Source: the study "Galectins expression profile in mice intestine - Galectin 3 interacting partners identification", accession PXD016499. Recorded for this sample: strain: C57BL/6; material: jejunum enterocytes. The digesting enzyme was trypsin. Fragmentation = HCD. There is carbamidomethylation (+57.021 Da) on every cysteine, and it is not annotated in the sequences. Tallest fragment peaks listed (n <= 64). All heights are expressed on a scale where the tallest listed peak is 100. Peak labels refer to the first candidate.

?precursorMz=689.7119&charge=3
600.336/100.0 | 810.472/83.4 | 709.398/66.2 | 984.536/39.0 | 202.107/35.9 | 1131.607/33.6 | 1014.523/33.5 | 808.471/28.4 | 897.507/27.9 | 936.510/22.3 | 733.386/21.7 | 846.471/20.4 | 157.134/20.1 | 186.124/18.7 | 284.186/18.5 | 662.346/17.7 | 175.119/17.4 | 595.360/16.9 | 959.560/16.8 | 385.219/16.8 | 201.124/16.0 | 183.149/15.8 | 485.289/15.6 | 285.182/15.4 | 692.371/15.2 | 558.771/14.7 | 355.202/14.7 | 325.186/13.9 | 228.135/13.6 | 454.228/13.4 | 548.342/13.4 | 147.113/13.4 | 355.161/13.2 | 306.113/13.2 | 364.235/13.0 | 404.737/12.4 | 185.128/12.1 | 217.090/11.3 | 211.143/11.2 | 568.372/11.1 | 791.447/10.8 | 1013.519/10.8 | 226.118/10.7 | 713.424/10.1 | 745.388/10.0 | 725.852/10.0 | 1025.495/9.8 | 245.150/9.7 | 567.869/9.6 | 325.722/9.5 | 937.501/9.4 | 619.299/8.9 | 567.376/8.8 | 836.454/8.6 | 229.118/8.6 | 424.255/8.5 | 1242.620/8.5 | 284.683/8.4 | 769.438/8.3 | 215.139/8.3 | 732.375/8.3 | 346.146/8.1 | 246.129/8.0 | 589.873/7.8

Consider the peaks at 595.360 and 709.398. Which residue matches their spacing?
The gap comes to 114.038. The residue that fits is asparagine (N), residue mass 114.043.

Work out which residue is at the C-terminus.
It is lysine (K).

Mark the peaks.
y1 +K 147.113 | y6 600.336 | y7 +L 713.424 | y8 +P 810.472 | y9 +S 897.507 | y10 +S 984.536 | y11 +F 1131.607 | b5 385.219 | b7 +PL 595.360 | b8 +N 709.398 | b8(2+) 355.202 | b9 +V 808.471 | b9(2+) 404.737 | y12-NH3 1242.620 | b8-NH3 692.371 | b9-NH3 791.447 | int. PL-CO 183.149 | int. GK 186.124 | int. PL 211.143 | int. LN 228.135 | int. PLN 325.186 | int. PGEA 355.161 | int. PLNV 424.255 | int. PGEAV 454.228

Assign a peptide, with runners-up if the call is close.
GAGKAPLNVQFSSPLPGEAVK [very high]

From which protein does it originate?
Filamin-B (Flnb, Q80X90), residues 874 to 894.

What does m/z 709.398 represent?
m/z 709.398 represents b8, namely the first 8 residues (GAGKAPLN), charge 1+.

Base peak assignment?
The peak at m/z 600.336 belongs to y6, i.e. the last 6 residues (PGEAVK), charge 1+.